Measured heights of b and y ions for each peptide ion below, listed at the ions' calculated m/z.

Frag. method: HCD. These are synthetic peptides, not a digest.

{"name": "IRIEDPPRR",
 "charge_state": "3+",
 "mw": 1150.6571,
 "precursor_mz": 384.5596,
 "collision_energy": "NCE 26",
 "masses": [175.1190,214.6400,263.1664,270.1924,314.1767,320.6799,331.2201,383.2765,428.2728,441.7432,489.2800,512.3191,627.3461],
 "heights": [15,19,999,6,1,2,2,2,30,4,1,14,458],
 "annotation": ["y1","y3++","y4++","b2","b5++","y5++","y2","b3","y3","y7++","b8++","b4","b5"]}

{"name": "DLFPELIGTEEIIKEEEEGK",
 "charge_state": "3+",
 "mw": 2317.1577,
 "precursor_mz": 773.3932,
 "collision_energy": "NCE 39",
 "masses": [147.1128,204.1343,229.1183,333.1768,462.2195,591.2620,720.3046,745.8647,802.4067,848.3996,923.4700,961.4836,1074.5677],
 "heights": [602,443,999,159,190,99,199,83,133,436,90,309,162],
 "annotation": ["y1","y2","b2","y3","y4","y5","y6","y13++","y14++","y7","y16++","y8","y9"]}

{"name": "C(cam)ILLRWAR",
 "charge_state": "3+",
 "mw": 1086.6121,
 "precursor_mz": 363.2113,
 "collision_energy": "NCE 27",
 "masses": [175.1190,274.1220,294.6719,351.2139,407.7560,432.2354,464.2980],
 "heights": [196,29,49,189,999,69,273],
 "annotation": ["y1","b2","y4++","y5++","y6++","y3","y7++"]}

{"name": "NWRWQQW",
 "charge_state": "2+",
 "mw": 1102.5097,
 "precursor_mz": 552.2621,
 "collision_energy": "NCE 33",
 "masses": [205.0972,301.1295,333.1557,386.1879,457.2306,643.3099,771.3685,803.3947,899.4271,989.4741],
 "heights": [795,142,117,113,916,423,999,690,562,130],
 "annotation": ["y1","b2","y2","b5++","b3","b4","b5","y5","b6","y6"]}

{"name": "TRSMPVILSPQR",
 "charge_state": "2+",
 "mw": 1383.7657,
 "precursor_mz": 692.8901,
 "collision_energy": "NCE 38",
 "masses": [175.1190,258.1561,345.1881,393.2206,400.2303,476.2286,487.2623,600.3464,642.3663,672.3497,713.4304,785.4338,812.4988,909.5516,985.5499,1040.5922,1127.6241,1210.6613],
 "heights": [806,172,117,58,203,96,217,212,90,275,308,300,102,999,295,208,544,110],
 "annotation": ["y1","b2","b3","b7++","y3","b4","y4","y5","y11++","b6","y6","b7","y7","y8","b9","y9","y10","b11"]}

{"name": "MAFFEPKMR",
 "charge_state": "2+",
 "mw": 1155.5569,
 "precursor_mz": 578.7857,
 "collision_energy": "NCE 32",
 "masses": [175.1190,203.0849,350.1533,404.2127,477.7469,531.3072,660.3497,807.4182,954.4866,1025.5237],
 "heights": [999,158,74,37,119,308,117,261,161,84],
 "annotation": ["y1","b2","b3","y6++","y7++","y4","y5","y6","y7","y8"]}

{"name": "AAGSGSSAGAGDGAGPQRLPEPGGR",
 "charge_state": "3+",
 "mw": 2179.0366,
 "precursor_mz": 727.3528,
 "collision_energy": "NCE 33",
 "masses": [143.0815,175.1190,200.1030,232.1404,287.1350,344.1565,386.2146,431.1885,441.2512,518.2205,553.8069,582.3176,589.2576,612.3100,617.8362,646.3469,703.8604,725.3940,732.3711,767.8896,796.4004,831.9189,875.4350,918.9510,947.4617,990.9777,1019.4885,1055.0071],
 "heights": [186,57,99,16,55,29,373,15,14,14,29,77,12,104,29,925,67,47,411,228,999,617,573,266,404,109,259,16],
 "annotation": ["b2","y1","b3","y2","b4","b5","y4","b6","y8++","b7","y10++","y11++","b8","y6","y12++","y13++","y14++","y7","y15++","y16++","y17++","y18++","y19++","y20++","y21++","y22++","y23++","y24++"]}

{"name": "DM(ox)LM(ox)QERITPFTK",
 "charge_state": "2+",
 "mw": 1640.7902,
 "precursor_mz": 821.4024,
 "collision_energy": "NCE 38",
 "masses": [147.1128,248.1605,263.0696,376.1537,395.2289,468.6993,492.2816,575.7652,593.3293,862.5145,991.5571,1119.6157,1266.6511],
 "heights": [549,999,699,221,150,138,646,40,130,127,66,207,156],
 "annotation": ["y1","y2","b2","b3","y3","b7++","y4","b9++","y5","y7","y8","y9","y10"]}

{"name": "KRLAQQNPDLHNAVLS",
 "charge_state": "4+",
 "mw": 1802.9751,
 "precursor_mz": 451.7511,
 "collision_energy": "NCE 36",
 "masses": [106.0499,110.0706,219.1339,235.1659,285.2033,299.1952,363.2245,398.2874,420.2459,434.5739,468.7723,469.3245,472.5883,496.2673,503.2824,526.2858,529.2901,582.8278,597.3831,604.3069,651.3573,708.3787,725.4417,743.8973,793.4315,839.4846,1051.5643,1164.6484],
 "heights": [794,493,129,14,21,42,87,25,228,271,12,16,999,523,43,163,141,152,56,19,189,153,59,215,59,46,26,19],
 "annotation": ["y1","imm. H","y2","b4++","b2","b5++","b6++","b3","b7++","b11+++","b8++","b4","b12+++","b13+++","y5","b9++","b14+++","b10++","b5","y11++","b11++","b12++","b6","b13++","b14++","b7","b9","b10"]}